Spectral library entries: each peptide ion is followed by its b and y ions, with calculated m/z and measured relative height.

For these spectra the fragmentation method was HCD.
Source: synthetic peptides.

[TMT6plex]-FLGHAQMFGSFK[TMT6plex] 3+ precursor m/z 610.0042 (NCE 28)
342.705	8	b4(2+)
376.276	7	y1
378.224	8	b5(2+)
442.253	38	b6(2+)
507.773	20	b7(2+)
523.344	5	y2
547.344	3	b3
572.805	1	y8(2+)
581.307	6	b8(2+)
610.376	100	y3
653.334	1	b10(2+)
667.398	20	y4
684.403	4	b4
755.440	4	b5
814.466	13	y5
945.507	6	y6
1073.565	1	y7

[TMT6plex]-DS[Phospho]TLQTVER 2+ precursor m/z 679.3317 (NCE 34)
175.119	100	y1
304.162	14	y2
345.197	82	b1
403.230	12	y3
504.278	21	y4
512.195	14	b2
613.243	3	b3
632.336	23	y5
726.327	12	b4
745.420	16	y6
846.468	45	y7
854.386	13	b5
1013.466	8	y8
1183.545	7	b8

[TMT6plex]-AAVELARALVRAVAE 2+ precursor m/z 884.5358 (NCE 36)
148.060	7	y1
301.207	56	b1
372.244	51	b2
471.313	33	b3
584.862	55	y11(2+)
600.355	59	b4
612.387	13	b10(2+)
649.383	13	y12(2+)
690.438	100	b11(2+)
698.917	11	y13(2+)
713.440	29	b5
725.956	26	b12(2+)
734.436	18	y14(2+)
757.457	13	y7
775.491	46	b13(2+)
784.477	32	b6
811.009	88	b14(2+)
828.494	38	y8
940.578	16	b7
1124.699	9	b9
1168.716	15	y11

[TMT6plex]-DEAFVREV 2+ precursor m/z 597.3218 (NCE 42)
118.086	6	y1
345.197	34	b1
403.230	13	y3
474.240	52	b2
502.298	6	y4
538.782	6	b7(2+)
545.277	86	b3
649.367	6	y5
692.345	100	b4
720.404	22	y6
791.414	23	b5
849.446	40	y7

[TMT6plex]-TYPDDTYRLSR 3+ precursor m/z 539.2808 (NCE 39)
175.119	22	y1
262.151	6	y2
266.172	1	y4(2+)
331.218	21	b1
347.703	5	y5(2+)
375.235	16	y3
398.227	100	y6(2+)
455.741	65	y7(2+)
494.281	47	b2
561.781	17	y9(2+)
621.304	7	b8(2+)
643.312	13	y10(2+)
706.361	31	b4
721.362	9	b10(2+)
795.447	3	y6
821.388	30	b5
910.474	1	y7
922.436	4	b6
1122.554	1	y9

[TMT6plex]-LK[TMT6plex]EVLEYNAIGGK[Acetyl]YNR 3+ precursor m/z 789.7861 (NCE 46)
175.119	30	y1
289.162	6	y2
343.254	19	b1
350.760	9	b2(2+)
415.281	100	b3(2+)
452.225	8	y3
464.815	41	b4(2+)
521.357	30	b5(2+)
585.879	37	b6(2+)
622.331	3	y4
667.410	6	b7(2+)
679.352	4	y5
700.512	5	b2
724.432	9	b8(2+)
736.374	30	y6
829.555	17	b3
849.458	9	y7
920.495	5	y8
928.623	9	b4
1034.538	5	y9
1041.707	4	b5
1170.750	2	b6
1197.601	3	y10

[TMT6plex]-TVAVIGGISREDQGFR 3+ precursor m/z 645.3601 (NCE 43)
175.119	56	y1
322.187	6	y2
331.218	33	b1
379.209	9	y3
430.286	36	b2
497.739	2	y8(2+)
501.323	100	b3
507.267	88	y4
554.281	1	y9(2+)
582.791	2	y10(2+)
592.372	3	b10(2+)
600.392	70	b4
611.302	4	y11(2+)
622.294	10	y5
656.893	2	b11(2+)
667.844	3	y12(2+)
713.476	10	b5
714.406	20	b12(2+)
751.337	10	y6
752.897	7	y14(2+)
770.497	7	b6
778.436	5	b13(2+)
802.431	6	y15(2+)
806.946	5	b14(2+)
827.519	13	b7
880.481	3	b15(2+)
940.603	2	b8